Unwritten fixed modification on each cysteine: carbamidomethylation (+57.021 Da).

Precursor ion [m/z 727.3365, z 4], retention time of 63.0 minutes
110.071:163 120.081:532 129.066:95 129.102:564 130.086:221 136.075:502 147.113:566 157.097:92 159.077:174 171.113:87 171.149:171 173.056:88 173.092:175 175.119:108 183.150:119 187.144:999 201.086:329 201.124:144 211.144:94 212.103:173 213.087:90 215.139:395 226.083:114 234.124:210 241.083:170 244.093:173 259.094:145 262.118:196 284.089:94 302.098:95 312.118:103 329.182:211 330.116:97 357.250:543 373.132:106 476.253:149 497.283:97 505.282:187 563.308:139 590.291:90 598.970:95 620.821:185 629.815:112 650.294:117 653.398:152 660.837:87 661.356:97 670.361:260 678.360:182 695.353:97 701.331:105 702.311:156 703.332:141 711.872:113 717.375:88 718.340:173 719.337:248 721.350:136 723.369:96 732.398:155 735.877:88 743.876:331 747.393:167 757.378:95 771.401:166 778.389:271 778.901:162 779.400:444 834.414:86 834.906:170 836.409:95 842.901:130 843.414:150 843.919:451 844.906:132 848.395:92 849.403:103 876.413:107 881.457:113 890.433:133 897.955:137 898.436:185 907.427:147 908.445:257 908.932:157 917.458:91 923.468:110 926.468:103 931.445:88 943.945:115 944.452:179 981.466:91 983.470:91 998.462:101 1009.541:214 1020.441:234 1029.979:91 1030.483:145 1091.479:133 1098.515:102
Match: TLNFNEEGDAEEAM(ox)VDNW(ox)RPAQPLK (confidence 70%)
Measured neutral mass: 2905.317 Da
Identified fragments: 120.08 is imm. F, 129.10 is y1-H2O, 130.09 is y1-NH3, 147.11 is y1, 173.06 is int GD, 173.09 is int AE-CO, 183.15 is int PL-CO, 187.14 is a2, 201.09 is int AE, 211.14 is int PL, 215.14 is b2, 226.08 is int NE-H2O, 234.12 is int NF-CO, 241.08 is int EE-H2O, 244.09 is int NE, 259.09 is int EE, 262.12 is int NF, 284.09 is int EGD-H2O, 302.10 is int EGD, 329.18 is b3, 357.25 is y3, 476.25 is b4, 563.31 is y9(2+), 590.29 is b5, 620.82 is y10(2+), 653.40 is y6, 661.36 is y11-H2O(2+), 670.36 is y11(2+), 701.33 is b6-H2O, 702.31 is b6-NH3, 719.34 is b6, 743.88 is y12(2+), 747.39 is y13-CH4SO(2+), 779.40 is y13(2+), 834.91 is y14-H2O(2+), 843.92 is y14(2+), 848.40 is b7, 908.45 is y15(2+), 943.95 is y16(2+), 944.45 is y16(2+) M+1, 1020.44 is b9, 1029.98 is y18(2+), 1030.48 is y18(2+) M+1, 1091.48 is b10

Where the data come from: Species listed for the study: Homo sapiens and Mus musculus. Conditions of this sample: strain: C57BL/6; material: cerebellum; genotype: wild type; extract: whole tissue lysate (8 M urea); method: Orbitrap Exploris 480. Protein cleavage by trypsin. Fragmentation method: HCD.